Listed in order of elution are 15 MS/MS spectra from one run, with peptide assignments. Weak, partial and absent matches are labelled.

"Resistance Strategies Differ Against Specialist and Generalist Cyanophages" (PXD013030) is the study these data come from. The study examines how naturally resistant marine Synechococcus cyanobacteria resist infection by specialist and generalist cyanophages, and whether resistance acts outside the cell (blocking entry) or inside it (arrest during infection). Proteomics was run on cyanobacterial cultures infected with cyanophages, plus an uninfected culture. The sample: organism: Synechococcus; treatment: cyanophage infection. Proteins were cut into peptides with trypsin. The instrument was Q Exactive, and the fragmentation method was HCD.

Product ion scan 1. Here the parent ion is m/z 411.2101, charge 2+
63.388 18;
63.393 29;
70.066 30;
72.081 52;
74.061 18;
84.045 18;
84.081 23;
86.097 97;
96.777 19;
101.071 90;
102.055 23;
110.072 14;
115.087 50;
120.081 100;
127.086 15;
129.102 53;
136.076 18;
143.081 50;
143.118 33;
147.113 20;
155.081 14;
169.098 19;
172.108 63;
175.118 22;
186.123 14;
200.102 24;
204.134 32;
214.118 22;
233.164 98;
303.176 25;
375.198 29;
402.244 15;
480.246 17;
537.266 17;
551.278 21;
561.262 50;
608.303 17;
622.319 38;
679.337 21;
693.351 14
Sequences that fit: {"AAAAGFE[+57.0215]K": "50%", "[+57.0215]-AAAAGFEK": "10%", "AAAAGFEK[+57.0215]": "10%"}
Fragment annotation, assuming the first:
- 84.081: imm K-NH3
- 115.087: a2
- 120.081: imm F
- 129.102: y1-H2O
- 143.081: b2
- 147.113: y1
- 186.123: a3
- 200.102: internal AAG
- 214.118: b3
- 480.246: y3
- 537.266: y4
- 608.303: y5
- 679.337: y6

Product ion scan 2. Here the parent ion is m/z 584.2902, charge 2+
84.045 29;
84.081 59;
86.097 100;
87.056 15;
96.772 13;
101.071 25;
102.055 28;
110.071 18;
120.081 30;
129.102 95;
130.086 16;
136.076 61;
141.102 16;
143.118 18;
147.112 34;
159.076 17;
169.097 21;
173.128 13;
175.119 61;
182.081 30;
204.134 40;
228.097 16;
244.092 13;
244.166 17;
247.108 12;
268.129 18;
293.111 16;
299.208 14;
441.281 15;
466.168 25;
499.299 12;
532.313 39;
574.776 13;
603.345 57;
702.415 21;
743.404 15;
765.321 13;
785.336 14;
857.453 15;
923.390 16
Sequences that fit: {"KGLAASSQNEY": "75%"}
Fragment annotation:
- 84.045: imm E-H2O
- 84.081: imm K-NH3
- 86.097: imm L/I
- 87.056: imm N
- 101.071: imm Q
- 102.055: imm E
- 136.076: imm Y
- 169.097: b2-NH3
- 182.081: y1
- 293.111: y2-H2O
- 299.208: b3
- 441.281: b5
- 743.404: b8
- 857.453: b9

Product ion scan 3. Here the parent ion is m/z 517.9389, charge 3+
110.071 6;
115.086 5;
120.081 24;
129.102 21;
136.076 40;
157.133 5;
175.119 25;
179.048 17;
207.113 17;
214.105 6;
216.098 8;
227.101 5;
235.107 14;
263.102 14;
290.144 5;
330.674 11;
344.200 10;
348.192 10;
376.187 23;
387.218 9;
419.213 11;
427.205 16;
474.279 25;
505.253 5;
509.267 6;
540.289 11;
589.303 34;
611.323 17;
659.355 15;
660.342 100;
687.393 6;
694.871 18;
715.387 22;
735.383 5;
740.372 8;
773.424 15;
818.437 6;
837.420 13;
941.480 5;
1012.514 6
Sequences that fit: {"YANRPLPEALHDR": "99%"}
Fragment annotation:
- 110.071: imm H
- 136.076: imm Y
- 175.119: y1
- 207.113: a2
- 214.105: y3²⁺
- 227.101: internal PE
- 235.107: b2
- 290.144: y2
- 419.213: y7²⁺
- 427.205: y3
- 505.253: b4
- 540.289: y4
- 611.323: y5
- 659.355: y11²⁺
- 687.393: a6
- 694.871: y12²⁺
- 715.387: b6
- 740.372: y6
- 837.420: y7
- 941.480: b8
- 1012.514: b9

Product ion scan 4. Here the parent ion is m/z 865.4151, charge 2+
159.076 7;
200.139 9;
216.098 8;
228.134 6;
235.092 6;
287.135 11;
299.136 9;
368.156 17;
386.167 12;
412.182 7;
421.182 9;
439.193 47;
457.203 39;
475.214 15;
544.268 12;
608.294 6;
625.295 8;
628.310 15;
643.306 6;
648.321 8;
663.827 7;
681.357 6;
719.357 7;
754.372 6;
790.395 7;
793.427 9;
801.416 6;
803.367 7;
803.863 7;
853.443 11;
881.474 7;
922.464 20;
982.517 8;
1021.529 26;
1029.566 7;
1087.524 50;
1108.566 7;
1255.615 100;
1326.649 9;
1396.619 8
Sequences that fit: {"SAGSTAPAPEAAAK[+57.0215]EVSE": "50%", "SAGSTAPAPEAAAKE[+57.0215]VSE": "20%"}
Fragment annotation, assuming the first:
- 159.076: b2
- 216.098: b3
- 235.092: y2
- 386.167: b5-H2O
- 457.203: b6-H2O
- 475.214: b6
- 544.268: y10²⁺
- 625.295: b8-H2O
- 628.310: y12²⁺
- 643.306: b8
- 648.321: y5
- 663.827: y13²⁺
- 719.357: y6
- 790.395: y7
- 1087.524: y10
- 1255.615: y12
- 1326.649: y13

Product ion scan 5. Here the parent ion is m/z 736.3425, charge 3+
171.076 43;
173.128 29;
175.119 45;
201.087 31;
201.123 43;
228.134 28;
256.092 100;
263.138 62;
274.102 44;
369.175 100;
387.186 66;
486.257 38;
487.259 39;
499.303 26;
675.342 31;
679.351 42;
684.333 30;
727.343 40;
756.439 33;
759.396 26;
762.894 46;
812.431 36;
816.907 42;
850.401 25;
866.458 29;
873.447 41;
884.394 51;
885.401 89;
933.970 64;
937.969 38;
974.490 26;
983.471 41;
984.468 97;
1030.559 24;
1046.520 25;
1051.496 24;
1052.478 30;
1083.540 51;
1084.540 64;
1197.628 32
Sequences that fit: {"N[+0.9840]GC[+57.0215]EIDSIGAIKDNLSDEQK": "60%"}
Fragment annotation:
- 387.186: y3-NH3
- 759.396: y14²⁺
- 816.907: y15²⁺
- 873.447: y16²⁺
- 937.969: y17²⁺

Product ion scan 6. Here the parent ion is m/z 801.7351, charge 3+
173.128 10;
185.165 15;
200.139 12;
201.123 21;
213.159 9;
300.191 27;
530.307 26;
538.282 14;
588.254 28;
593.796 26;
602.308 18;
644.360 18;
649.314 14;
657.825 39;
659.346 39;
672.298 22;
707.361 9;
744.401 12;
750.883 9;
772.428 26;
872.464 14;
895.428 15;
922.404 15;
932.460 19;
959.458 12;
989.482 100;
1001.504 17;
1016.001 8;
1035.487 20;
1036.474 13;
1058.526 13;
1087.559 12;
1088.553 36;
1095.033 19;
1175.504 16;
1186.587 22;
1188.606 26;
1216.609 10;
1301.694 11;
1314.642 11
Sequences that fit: {"PTIRFEQEGQQVGC[+57.0215]IEGANLR with an M+1 precursor": "99%"}
Fragment annotation:
- 530.307: y5
- 593.796: b10²⁺
- 649.314: b11-NH3²⁺
- 657.825: b11²⁺
- 659.346: y6
- 707.361: b12²⁺
- 744.401: b6
- 772.428: y7
- 872.464: b7
- 932.460: y8
- 989.482: y9
- 1001.504: b8
- 1058.526: b9
- 1088.553: y10
- 1186.587: b10
- 1216.609: y11
- 1314.642: b11

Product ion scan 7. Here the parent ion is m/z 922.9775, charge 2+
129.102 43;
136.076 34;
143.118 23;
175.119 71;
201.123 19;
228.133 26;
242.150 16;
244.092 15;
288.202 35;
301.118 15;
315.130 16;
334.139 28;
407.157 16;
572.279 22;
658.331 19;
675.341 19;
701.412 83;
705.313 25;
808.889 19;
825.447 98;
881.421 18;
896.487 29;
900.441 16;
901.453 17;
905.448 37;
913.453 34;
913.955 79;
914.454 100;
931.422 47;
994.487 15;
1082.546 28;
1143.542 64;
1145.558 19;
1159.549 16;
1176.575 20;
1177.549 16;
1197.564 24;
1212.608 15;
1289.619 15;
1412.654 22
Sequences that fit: {"SRVESGQAVNDLNWLR with an M+1 precursor": "65%"}
Fragment annotation:
- 175.119: y1
- 288.202: y2
- 572.279: b11²⁺
- 701.412: y5
- 913.453: parent-H2O²⁺
- 913.955: parent-NH3²⁺
- 914.454: b9
- 1143.542: b11

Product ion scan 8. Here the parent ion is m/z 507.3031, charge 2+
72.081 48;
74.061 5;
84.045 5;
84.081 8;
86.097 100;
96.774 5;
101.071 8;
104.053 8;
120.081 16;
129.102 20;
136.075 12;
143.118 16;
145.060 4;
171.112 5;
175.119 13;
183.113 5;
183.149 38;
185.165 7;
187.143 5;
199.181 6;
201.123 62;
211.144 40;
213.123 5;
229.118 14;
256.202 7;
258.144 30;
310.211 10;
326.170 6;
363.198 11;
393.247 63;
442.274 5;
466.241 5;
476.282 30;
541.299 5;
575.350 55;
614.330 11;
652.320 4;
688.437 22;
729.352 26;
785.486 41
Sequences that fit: {"DLPLVLTSR": "99%"}
Fragment annotation:
- 72.081: imm V
- 74.061: imm T
- 86.097: imm L/I
- 175.119: y1
- 183.149: internal LP-CO
- 201.123: a2
- 211.144: internal LP
- 229.118: b2
- 310.211: internal PLV
- 326.170: b3
- 363.198: y3
- 393.247: y7²⁺
- 476.282: y4
- 575.350: y5
- 688.437: y6
- 785.486: y7

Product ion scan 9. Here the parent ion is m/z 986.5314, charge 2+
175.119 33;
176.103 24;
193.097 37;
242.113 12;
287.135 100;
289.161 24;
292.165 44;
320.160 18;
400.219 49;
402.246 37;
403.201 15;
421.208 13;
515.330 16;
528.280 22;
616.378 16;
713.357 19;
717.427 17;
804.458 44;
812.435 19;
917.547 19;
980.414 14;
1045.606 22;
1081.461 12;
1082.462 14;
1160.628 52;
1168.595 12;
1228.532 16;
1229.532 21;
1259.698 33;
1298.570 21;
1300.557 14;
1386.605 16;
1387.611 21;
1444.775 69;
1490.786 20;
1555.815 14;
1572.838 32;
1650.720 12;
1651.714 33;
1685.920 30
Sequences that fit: {"[+57.0215]-TQLQGQVDQLSTTIINR": "65%"}
Fragment annotation:
- 175.119: y1
- 287.135: b2
- 289.161: y2
- 400.219: b3
- 402.246: y3
- 515.330: y4
- 528.280: b4
- 616.378: y5
- 713.357: b6
- 717.427: y6
- 804.458: y7
- 812.435: b7
- 917.547: y8
- 1045.606: y9
- 1160.628: y10
- 1168.595: b10
- 1259.698: y11
- 1444.775: y13
- 1555.815: y14-NH3
- 1572.838: y14
- 1685.920: y15

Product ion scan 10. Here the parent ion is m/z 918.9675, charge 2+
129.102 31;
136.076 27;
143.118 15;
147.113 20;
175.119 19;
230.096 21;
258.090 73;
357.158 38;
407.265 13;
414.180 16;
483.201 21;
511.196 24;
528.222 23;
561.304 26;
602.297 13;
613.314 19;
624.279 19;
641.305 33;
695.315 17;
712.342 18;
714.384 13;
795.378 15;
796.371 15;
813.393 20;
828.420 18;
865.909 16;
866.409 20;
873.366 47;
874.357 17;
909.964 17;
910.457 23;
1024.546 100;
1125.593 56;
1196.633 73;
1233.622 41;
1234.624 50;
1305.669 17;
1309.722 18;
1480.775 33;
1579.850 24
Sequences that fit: {"PC[+57.0215]VGNLATPVNSGYFIK": "99%"}
Fragment annotation:
- 129.102: y1-H2O
- 136.076: imm Y
- 147.113: y1
- 230.096: a2
- 258.090: b2
- 357.158: b3
- 407.265: y3
- 414.180: b4
- 511.196: b5-NH3
- 528.222: b5
- 613.314: a6
- 624.279: b6-NH3
- 641.305: b6
- 695.315: b7-NH3
- 712.342: b7
- 714.384: y6
- 795.378: b8-H2O
- 796.371: b8-NH3
- 813.393: b8
- 828.420: y7
- 909.964: parent-H2O²⁺
- 910.457: b9
- 1024.546: y9
- 1125.593: y10
- 1196.633: y11
- 1309.722: y12
- 1480.775: y14
- 1579.850: y15

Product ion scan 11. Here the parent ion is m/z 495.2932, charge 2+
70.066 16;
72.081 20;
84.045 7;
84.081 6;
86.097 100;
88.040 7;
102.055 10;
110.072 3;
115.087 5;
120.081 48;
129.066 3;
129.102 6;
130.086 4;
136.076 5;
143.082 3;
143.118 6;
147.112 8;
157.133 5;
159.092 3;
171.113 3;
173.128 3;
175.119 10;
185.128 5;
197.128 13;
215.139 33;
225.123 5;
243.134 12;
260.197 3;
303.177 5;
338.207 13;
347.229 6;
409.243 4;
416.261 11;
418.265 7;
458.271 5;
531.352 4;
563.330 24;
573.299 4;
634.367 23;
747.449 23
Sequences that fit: {"EILAFLQR": "99%"}
Fragment annotation:
- 84.045: imm E-H2O
- 86.097: imm L/I
- 102.055: a1
- 120.081: imm F
- 157.133: internal LA-CO
- 175.119: y1
- 185.128: internal LA
- 215.139: a2
- 225.123: b2-H2O
- 243.134: b2
- 303.177: y2
- 338.207: b3-H2O
- 409.243: b4-H2O
- 416.261: y3
- 563.330: y4
- 634.367: y5
- 747.449: y6

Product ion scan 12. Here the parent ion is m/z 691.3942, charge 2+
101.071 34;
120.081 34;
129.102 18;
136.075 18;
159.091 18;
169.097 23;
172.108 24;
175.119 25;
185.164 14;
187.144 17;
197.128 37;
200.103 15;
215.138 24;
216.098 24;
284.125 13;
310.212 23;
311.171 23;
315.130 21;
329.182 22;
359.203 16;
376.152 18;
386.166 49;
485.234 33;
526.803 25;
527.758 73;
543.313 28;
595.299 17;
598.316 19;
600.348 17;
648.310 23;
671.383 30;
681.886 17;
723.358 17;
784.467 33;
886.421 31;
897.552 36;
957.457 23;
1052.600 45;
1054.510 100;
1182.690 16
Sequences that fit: {"[+57.0215]-AADAVLLAAIGSPR": "70%"}
Fragment annotation:
- 101.071: a1
- 172.108: a2
- 175.119: y1
- 200.103: b2
- 315.130: b3
- 329.182: internal AIGS
- 359.203: y3
- 386.166: b4
- 485.234: b5
- 598.316: b6
- 600.348: y6
- 671.383: y7
- 784.467: y8
- 897.552: y9
- 1182.690: y12

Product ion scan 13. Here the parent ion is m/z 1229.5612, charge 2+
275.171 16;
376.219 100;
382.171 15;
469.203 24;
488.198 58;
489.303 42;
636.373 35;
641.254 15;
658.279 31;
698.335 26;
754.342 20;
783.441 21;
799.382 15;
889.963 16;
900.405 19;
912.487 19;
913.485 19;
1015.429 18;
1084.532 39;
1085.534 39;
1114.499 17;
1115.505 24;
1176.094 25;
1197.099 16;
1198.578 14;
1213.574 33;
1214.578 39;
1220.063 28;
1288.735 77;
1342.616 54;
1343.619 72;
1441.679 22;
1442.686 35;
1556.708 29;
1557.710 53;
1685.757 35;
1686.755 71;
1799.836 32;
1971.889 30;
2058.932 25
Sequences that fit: {"AGVGNSGDIEDVEEGDEFFITQK with an M+2 precursor": "99%"}
Fragment annotation:
- 275.171: y2
- 376.219: y3
- 382.171: b5-NH3
- 469.203: b6-NH3
- 489.303: y4
- 636.373: y5
- 641.254: b8-NH3
- 658.279: b8
- 754.342: b9-NH3
- 783.441: y6
- 900.405: b10
- 912.487: y7
- 913.485: y7+i
- 1015.429: b11
- 1084.532: y9
- 1085.534: y9+i
- 1114.499: b12
- 1115.505: b12+i
- 1213.574: y10
- 1214.578: y10+i
- 1342.616: y11
- 1343.619: y11+i
- 1441.679: y12
- 1442.686: y12+i
- 1556.708: y13
- 1557.710: y13+i
- 1685.757: y14
- 1686.755: y14+i

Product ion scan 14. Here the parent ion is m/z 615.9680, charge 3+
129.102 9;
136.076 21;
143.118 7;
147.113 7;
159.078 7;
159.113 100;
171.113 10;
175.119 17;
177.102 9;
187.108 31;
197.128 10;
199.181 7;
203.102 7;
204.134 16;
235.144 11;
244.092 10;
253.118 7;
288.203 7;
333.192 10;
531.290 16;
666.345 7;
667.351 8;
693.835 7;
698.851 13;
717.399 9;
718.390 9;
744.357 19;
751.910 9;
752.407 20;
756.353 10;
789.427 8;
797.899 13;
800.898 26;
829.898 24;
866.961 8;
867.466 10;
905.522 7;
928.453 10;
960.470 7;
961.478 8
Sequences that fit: {"SVFDGM[+15.9949]TEHLFFTLGK with an M+1 precursor": "85%"}
Fragment annotation:
- 129.102: y1-H2O
- 147.113: y1
- 159.113: y3²⁺
- 187.108: b2
- 204.134: y2
- 698.851: y12²⁺
- 797.899: y14-CH4SO²⁺
- 829.898: y14²⁺

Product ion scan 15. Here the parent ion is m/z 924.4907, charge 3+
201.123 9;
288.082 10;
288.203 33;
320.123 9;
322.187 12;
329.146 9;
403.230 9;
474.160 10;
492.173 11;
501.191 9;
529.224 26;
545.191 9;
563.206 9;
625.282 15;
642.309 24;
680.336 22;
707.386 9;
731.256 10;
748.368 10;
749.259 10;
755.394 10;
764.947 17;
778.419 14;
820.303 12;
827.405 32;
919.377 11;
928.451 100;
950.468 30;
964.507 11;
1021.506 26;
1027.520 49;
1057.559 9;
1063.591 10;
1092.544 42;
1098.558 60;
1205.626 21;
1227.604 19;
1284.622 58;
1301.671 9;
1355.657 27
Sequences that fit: {"VTVEDLTGGGDHLQVSVVSVAFQGLSR with an M+1 precursor": "60%"}
Fragment annotation:
- 201.123: b2
- 707.386: y6
- 778.419: y7
- 964.507: y9
- 1057.559: y21²⁺
- 1063.591: y10
- 1227.604: y24-NH3²⁺